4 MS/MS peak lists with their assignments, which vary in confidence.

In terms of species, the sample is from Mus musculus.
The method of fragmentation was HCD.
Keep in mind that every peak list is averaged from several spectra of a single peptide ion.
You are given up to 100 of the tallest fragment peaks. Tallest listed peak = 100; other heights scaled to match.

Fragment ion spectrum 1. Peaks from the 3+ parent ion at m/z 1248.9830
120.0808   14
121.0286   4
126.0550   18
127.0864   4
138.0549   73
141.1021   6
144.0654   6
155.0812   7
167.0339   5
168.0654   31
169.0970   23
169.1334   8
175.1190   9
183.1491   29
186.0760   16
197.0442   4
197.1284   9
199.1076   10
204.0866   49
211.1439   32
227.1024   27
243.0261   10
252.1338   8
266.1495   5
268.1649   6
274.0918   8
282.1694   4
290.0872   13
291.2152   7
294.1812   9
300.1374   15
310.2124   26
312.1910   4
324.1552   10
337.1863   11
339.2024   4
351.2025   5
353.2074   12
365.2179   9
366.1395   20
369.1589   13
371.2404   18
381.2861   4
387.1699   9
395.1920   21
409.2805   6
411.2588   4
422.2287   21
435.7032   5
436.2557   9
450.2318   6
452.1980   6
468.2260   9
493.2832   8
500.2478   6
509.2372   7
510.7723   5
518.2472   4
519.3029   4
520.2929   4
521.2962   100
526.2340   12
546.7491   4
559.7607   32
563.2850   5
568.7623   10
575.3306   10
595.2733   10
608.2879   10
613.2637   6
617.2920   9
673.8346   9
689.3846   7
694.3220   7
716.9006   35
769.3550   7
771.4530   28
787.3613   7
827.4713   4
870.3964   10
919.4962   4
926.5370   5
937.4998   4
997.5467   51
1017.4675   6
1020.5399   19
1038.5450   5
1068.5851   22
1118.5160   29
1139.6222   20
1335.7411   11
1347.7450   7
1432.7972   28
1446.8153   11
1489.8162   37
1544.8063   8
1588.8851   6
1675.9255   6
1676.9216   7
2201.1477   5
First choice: [iTRAQ4plex]-HAS[Phospho]VPATFTPIVVPEPAMSVGPPVAAPEPVGFPVR
Estimated probability: 0.99
Mods: an iTRAQ 4-plex tag on the N-terminus and phosphorylation on S3
Backbone bonds with an ion: 20 of 34
Explained peaks: {"y1": 175.1190, "y3": 371.2404, "y5": 575.3306, "y7": 771.4530, "y9": 997.5467, "y10": 1068.5851, "y11": 1139.6222, "y13": 1335.7411, "y14": 1432.7972, "y14++": 716.9006, "y15": 1489.8162, "y16": 1588.8851, "y17": 1675.9255, "y22": 2201.1477, "b1": 282.1694, "b2": 353.2074, "b6": 787.3613, "b8++": 518.2472, "b9++": 568.7623, "b10++": 617.2920, "b11++": 673.8346, "b13": 1544.8063, "b3-H3PO4": 422.2287, "b4-H3PO4": 521.2962, "b6-H3PO4": 689.3846, "b6-H2O": 769.3550, "b7-H2O": 870.3964, "b7-H2O++": 435.7032, "b8-H3PO4": 937.4998, "b8-H2O": 1017.4675, "b8-H2O++": 509.2372, "b9-H3PO4": 1038.5450, "b9-H2O": 1118.5160, "b9-H2O++": 559.7607, "b10-H2O++": 608.2879, "b12-H3PO4": 1347.7450, "b13-H3PO4": 1446.8153, "int(GP-CO)": 127.0864, "int(PA-CO)": 141.1021, "int(GP)": 155.0812, "int(PA)": 169.0970, "int(VP-CO)": 169.1334, "int(PI-CO)": 183.1491, "int(VP)": 197.1284, "int(TP)": 199.1076, "int(PI)": 211.1439, "int(PE)": 227.1024, "int(GPP)": 252.1338, "int(VPA)": 268.1649, "int(PPV)": 294.1812, "int(PAM)": 300.1374, "int(PIV)": 310.2124, "int(TPI)": 312.1910, "int(PEP)": 324.1552, "int(PVAA)": 339.2024, "int(VGPP)": 351.2025, "int(PPVA)": 365.2179, "int(PAMS)": 387.1699, "int(PEPA)": 395.1920, "int(PIVV)": 409.2805, "int(TPIV)": 411.2588, "int(PPVAA)": 436.2557, "int(PEPAM)": 526.2340, "int(PEPAMS)": 613.2637, "imm(F)": 120.0808, "y17 isotope": 1676.9216}

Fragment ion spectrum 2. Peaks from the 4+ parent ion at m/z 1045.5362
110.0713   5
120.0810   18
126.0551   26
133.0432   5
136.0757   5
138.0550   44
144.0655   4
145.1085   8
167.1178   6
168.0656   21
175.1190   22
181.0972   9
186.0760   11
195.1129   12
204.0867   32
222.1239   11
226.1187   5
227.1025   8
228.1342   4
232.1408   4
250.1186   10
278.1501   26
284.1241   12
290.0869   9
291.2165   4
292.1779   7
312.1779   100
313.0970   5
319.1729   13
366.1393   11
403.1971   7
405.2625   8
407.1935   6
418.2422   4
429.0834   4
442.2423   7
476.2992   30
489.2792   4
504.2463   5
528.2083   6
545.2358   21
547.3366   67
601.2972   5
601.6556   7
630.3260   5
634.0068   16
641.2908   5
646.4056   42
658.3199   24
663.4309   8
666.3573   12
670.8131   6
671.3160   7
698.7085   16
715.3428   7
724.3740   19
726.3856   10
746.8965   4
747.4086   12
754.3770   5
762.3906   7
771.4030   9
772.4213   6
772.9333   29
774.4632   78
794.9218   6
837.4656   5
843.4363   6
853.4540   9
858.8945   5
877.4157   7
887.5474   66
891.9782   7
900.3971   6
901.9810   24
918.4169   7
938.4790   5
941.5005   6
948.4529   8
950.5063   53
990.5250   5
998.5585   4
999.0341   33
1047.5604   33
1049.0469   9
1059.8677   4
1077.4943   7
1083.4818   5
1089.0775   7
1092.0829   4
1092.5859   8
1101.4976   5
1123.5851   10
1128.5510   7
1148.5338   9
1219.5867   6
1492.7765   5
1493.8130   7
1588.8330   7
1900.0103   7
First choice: [iTRAQ4plex]-FLAAVQLPEGFNLLC[Carbamidomethyl]ST[Phospho]PPPPPDTGPEK[iTRAQ4plex]LPSLDHR
Estimated probability: 0.85
Competing matches: [iTRAQ4plex]-FLAAVQLPEGFNLLC[Carbamidomethyl]S[Phospho]TPPPPPDTGPEK[iTRAQ4plex]LPSLDHR, 0.15
The site of the modification is ambiguous.
Mods: an iTRAQ 4-plex tag on the N-terminus, carbamidomethylation on C15, phosphorylation on T17 and an iTRAQ 4-plex tag on K28
Backbone bonds with an ion: 17 of 34
Explained peaks, taking the likeliest candidate: {"y1": 175.1190, "y2": 312.1779, "y6": 724.3740, "y7": 837.4656, "y12": 1493.8130, "y12++": 747.4086, "y14++": 853.4540, "y15++": 901.9810, "y15+++": 601.6556, "y16": 1900.0103, "y16++": 950.5063, "y16+++": 634.0068, "y17++": 999.0341, "y17+++": 666.3573, "y18++": 1047.5604, "y18+++": 698.7085, "b1": 292.1779, "b2": 405.2625, "b3": 476.2992, "b4": 547.3366, "b5": 646.4056, "b6": 774.4632, "b7": 887.5474, "y16-H2O++": 941.5005, "y17-NH3++": 990.5250, "y19-H3PO4++": 1089.0775, "int(PP-CO)": 167.1178, "int(PP)": 195.1129, "int(PE)": 227.1025, "int(VQ)": 228.1342, "int(PEG)": 284.1241, "int(PPPD)": 407.1935, "int(C[Carbamidomethyl]ST[Phospho])": 429.0834, "int(PPPPD)": 504.2463, "int(PEGFN)": 545.2358, "int(PPPPPD)": 601.2972, "int(PEGFNL)": 658.3199, "imm(H)": 110.0713, "imm(F)": 120.0810, "imm(C(cam))": 133.0432, "tag ion": 145.1085}

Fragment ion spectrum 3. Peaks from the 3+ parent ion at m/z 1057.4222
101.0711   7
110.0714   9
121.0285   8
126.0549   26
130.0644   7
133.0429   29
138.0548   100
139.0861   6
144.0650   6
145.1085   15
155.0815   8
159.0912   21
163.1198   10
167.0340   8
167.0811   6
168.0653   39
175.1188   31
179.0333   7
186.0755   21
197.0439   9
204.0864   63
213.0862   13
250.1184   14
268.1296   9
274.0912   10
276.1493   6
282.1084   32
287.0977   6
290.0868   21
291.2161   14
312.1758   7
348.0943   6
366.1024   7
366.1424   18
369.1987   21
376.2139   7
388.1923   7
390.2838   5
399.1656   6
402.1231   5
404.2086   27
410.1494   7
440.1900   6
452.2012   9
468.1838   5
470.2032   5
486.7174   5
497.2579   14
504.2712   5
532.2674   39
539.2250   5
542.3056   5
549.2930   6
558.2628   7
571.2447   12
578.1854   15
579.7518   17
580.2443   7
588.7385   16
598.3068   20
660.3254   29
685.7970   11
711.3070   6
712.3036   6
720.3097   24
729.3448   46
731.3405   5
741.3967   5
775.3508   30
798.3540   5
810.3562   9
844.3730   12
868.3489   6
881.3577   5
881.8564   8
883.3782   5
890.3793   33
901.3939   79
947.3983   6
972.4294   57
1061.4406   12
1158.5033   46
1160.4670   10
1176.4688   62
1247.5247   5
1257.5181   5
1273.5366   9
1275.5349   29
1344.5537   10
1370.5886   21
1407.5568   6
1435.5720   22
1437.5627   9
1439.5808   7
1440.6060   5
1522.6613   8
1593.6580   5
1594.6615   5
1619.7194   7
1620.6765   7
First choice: [iTRAQ4plex]-MGAQQDDGNDVC[Carbamidomethyl]PTS[Phospho]PDWAGDMTQGHR
Estimated probability: 0.98
Mods: an iTRAQ 4-plex tag on the N-terminus, carbamidomethylation on C12 and phosphorylation on S15
Backbone bonds with an ion: 23 of 26
Explained peaks: {"y1": 175.1188, "y2": 312.1758, "y3": 369.1987, "y4": 497.2579, "y5": 598.3068, "y6": 729.3448, "y7": 844.3730, "y8": 901.3939, "y9": 972.4294, "y9++": 486.7174, "y10": 1158.5033, "y10++": 579.7518, "y11": 1273.5366, "y12": 1370.5886, "y12++": 685.7970, "y15++": 868.3489, "b1": 276.1493, "b3": 404.2086, "b4": 532.2674, "b5": 660.3254, "b6": 775.3508, "b7": 890.3793, "b8": 947.3983, "b9": 1061.4406, "b10": 1176.4688, "b11": 1275.5349, "b12": 1435.5720, "y8-H2O": 883.3782, "y10-NH3++": 571.2447, "y13-H3PO4++": 720.3097, "b11-H2O": 1257.5181, "a3": 376.2139, "a4": 504.2712, "a12": 1407.5568, "int(PD)": 213.0862, "int(DGN)": 287.0977, "int(PTS[Phospho]-H2O)": 348.0943, "int(PTS[Phospho])": 366.1024, "int(PDW)": 399.1656, "int(DDGN)": 402.1231, "int(PDWA)": 470.2032, "int(PTS[Phospho]PD)": 578.1854, "imm(Q)": 101.0711, "imm(H)": 110.0714, "imm(C(cam))": 133.0429, "imm(W)": 159.0912, "tag ion": 145.1085, "y10++ isotope": 580.2443}

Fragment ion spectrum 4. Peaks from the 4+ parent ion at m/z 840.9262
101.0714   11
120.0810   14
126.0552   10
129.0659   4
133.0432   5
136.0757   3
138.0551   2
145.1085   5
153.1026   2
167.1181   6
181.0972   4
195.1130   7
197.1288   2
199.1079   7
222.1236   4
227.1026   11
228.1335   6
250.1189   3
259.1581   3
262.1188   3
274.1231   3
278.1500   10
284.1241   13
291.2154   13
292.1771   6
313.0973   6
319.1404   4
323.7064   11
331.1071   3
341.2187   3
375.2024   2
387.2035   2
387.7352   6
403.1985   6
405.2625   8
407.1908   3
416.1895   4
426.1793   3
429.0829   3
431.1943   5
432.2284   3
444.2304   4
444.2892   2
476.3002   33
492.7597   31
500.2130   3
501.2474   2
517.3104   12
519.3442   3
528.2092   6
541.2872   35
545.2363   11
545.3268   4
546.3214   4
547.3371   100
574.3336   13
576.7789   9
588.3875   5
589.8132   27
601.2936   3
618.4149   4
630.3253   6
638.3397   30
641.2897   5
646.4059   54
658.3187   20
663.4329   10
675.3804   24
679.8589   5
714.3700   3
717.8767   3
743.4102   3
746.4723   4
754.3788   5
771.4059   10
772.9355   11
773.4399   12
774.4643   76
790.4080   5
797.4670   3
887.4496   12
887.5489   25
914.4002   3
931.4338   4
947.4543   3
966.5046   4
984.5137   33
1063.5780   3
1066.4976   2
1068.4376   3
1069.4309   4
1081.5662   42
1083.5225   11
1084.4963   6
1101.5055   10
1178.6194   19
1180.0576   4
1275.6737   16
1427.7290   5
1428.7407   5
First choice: [iTRAQ4plex]-FLAAVQLPEGFNLLC[Carbamidomethyl]ST[Phospho]PPPPPDTGPEK[iTRAQ4plex]
Estimated probability: 0.75
Competing matches: [iTRAQ4plex]-FLAAVQLPEGFNLLC[Carbamidomethyl]S[Phospho]TPPPPPDTGPEK[iTRAQ4plex], 0.25
The site of the modification is ambiguous.
Explained peaks, taking the likeliest candidate: {"y1": 291.2154, "y3": 517.3104, "y3++": 259.1581, "y4": 574.3336, "y5": 675.3804, "y6": 790.4080, "y7++": 444.2304, "y8": 984.5137, "y8++": 492.7597, "y9": 1081.5662, "y9++": 541.2872, "y10": 1178.6194, "y10++": 589.8132, "y11": 1275.6737, "y11++": 638.3397, "b1": 292.1771, "b2": 405.2625, "b3": 476.3002, "b4": 547.3371, "b5": 646.4059, "b6": 774.4643, "b7": 887.5489, "y8-H2O": 966.5046, "y12-H3PO4++": 679.8589, "a4": 519.3442, "a5": 618.4149, "a6": 746.4723, "int(PP-CO)": 167.1181, "int(PP)": 195.1130, "int(PE-CO)": 199.1079, "int(PE)": 227.1026, "int(VQ)": 228.1335, "int(FN)": 262.1188, "int(LC[Carbamidomethyl])": 274.1231, "int(PEG)": 284.1241, "int(GFN)": 319.1404, "int(VQL)": 341.2187, "int(FNL)": 375.2024, "int(LLC[Carbamidomethyl])": 387.2035, "int(PPPD)": 407.1908, "int(C[Carbamidomethyl]ST[Phospho])": 429.0829, "int(PEGF)": 431.1943, "int(GFNL)": 432.2284, "int(NLLC[Carbamidomethyl])": 501.2474, "int(PEGFN)": 545.2363, "int(PPPPPD)": 601.2936, "int(PEGFNL)": 658.3187, "imm(Q)": 101.0714, "imm(F)": 120.0810, "imm(C(cam))": 133.0432, "tag ion": 145.1085}